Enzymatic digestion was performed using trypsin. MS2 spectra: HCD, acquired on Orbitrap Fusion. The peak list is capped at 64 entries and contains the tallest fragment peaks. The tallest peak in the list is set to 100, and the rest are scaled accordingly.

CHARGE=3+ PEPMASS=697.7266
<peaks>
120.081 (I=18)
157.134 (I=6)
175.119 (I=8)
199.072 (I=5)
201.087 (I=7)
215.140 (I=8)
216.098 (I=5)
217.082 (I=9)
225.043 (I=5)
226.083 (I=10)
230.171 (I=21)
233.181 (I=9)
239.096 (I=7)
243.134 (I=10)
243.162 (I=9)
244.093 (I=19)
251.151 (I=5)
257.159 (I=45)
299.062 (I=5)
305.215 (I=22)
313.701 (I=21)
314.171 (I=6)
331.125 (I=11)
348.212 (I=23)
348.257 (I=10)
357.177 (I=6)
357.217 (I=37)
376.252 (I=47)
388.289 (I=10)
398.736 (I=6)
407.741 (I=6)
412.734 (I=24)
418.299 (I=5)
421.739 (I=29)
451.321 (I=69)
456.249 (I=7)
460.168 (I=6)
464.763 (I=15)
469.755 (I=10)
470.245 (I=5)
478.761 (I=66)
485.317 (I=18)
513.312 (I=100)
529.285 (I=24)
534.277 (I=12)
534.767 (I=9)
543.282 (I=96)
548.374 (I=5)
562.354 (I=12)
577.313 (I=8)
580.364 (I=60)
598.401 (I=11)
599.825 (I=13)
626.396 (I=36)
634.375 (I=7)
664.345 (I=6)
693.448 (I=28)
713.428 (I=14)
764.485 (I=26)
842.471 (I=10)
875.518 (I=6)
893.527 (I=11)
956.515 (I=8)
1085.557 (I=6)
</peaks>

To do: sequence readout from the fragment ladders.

For the precursor at m/z 697.7266 in charge state 3+, the neutral mass is 2090.158 Da.

The y-ion series, read from the C-terminus, with a start of 19.018 (water plus a proton):
y1 451.321: +432.303 = K(+304.21)
y2 580.364: +129.043 = E
y3 693.448: +113.084 = L/I
y4 764.485: +71.037 = A
y5 893.527: +129.042 = E
Going from the last y ion to the whole peptide (MH+): 1197.64 = unidentified residues

b ladder (N-terminus first), start = proton (1.007):
b1 376.252: +375.245 = A with the terminal +304.21
b2 513.312: +137.060 = H
b3 626.396: +113.084 = L/I
b4 713.428: +87.032 = S
b5 842.471: +129.043 = E
b6 956.515: +114.044 = N
b7 1085.557: +129.042 = E

Between the cleavages of b 1085.557 and y 893.527, by the precursor mass: 113.09 = L/I

The matched peptide reads (tmtpro)-AHLSENELEALEK(tmtpro) and has a calculated mass of 2090.150 Da. Note that the steps do not separate L from I.

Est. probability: 99%
Peaks accounted for:
  451.321 y1
  580.364 y2
  693.448 y3
  764.485 y4
  893.527 y5
  376.252 b1
  513.312 b2
  257.159 b2²⁺
  626.396 b3
  313.701 b3²⁺
  713.428 b4
  357.217 b4²⁺
  842.471 b5
  421.739 b5²⁺
  956.515 b6
  478.761 b6²⁺
  1085.557 b7
  543.282 b7²⁺
  599.825 b8²⁺
  664.345 b9²⁺
  562.354 y2-H2O
  875.518 y5-H2O
  348.212 b4-H2O²⁺
  412.734 b5-H2O²⁺
  469.755 b6-H2O²⁺
  470.245 b6-NH3²⁺
  534.277 b7-H2O²⁺
  534.767 b7-NH3²⁺
  348.257 a1
  485.317 a2
  598.401 a3
  199.072 int(SE-H2O)
  201.087 int(EA)
  215.140 int(EL-CO)
  216.098 int(EN-CO)
  217.082 int(SE)
  226.083 int(EN-H2O)
  243.134 int(EL)
  244.093 int(EN)
  251.151 int(HL)
  314.171 int(LEA)
  331.125 int(SEN)
  357.177 int(NEL)
  460.168 int(SENE)
  305.215 tag ion